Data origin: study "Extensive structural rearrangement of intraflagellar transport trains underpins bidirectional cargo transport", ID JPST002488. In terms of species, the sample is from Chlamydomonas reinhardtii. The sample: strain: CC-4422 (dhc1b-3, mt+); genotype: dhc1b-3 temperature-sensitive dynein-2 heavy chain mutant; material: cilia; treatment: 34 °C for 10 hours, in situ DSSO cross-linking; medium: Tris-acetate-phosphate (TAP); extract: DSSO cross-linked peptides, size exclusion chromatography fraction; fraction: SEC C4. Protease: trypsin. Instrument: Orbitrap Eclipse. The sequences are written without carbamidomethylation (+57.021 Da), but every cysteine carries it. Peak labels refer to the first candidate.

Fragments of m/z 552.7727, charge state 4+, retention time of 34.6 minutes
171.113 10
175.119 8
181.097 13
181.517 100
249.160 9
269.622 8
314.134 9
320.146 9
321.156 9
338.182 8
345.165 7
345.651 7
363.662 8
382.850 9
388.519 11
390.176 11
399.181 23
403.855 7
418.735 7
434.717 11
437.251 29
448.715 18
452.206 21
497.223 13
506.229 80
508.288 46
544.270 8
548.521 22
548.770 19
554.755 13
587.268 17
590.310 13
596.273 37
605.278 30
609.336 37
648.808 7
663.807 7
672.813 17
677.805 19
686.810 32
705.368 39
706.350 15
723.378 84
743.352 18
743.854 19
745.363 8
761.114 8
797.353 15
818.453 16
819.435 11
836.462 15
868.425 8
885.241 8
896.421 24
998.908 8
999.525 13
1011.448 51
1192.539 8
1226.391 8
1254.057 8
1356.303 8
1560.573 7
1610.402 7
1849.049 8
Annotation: 175.119 y1, 338.182 y2, 437.251 y3, 508.288 y4, 609.336 y5, 723.378 y6, 836.462 y7, 418.735 y7++, 999.525 y8, 269.622 b4++, 320.146 b5++, 363.662 b6++, 797.353 b7, 399.181 b7++, 896.421 b8, 448.715 b8++, 1011.448 b9, 506.229 b9++, 554.755 b10++, 605.278 b11++, 403.855 b11+++, 686.810 b12++, 743.352 b13++, 321.156 y2-NH3, 705.368 y6-H2O, 706.350 y6-NH3, 818.453 y7-H2O, 819.435 y7-NH3, 590.310 y10-H2O++, 390.176 b7-H2O++, 497.223 b9-H2O++, 596.273 b11-H2O++, 677.805 b12-H2O++, 868.425 a8, 548.521 p-NH3++++, 171.113 int AV, 314.134 int DPT, 548.770 p-NH3++++ isotope, 743.854 b13++ isotope
Rank 1: ERHDTSAVDPTYLNTAVYR 0.99
Elemental formula: C95H146N28O33
Error: +0.4 ppm
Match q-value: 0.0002
Protein match: Uncharacterized protein (CHLRE_03g185150v5, A8IRJ4)
Protein positions: 199-217
Species: Chlamydomonas reinhardtii
Measured neutral mass: 2207.062 Da
Order taken from the database: E1-D4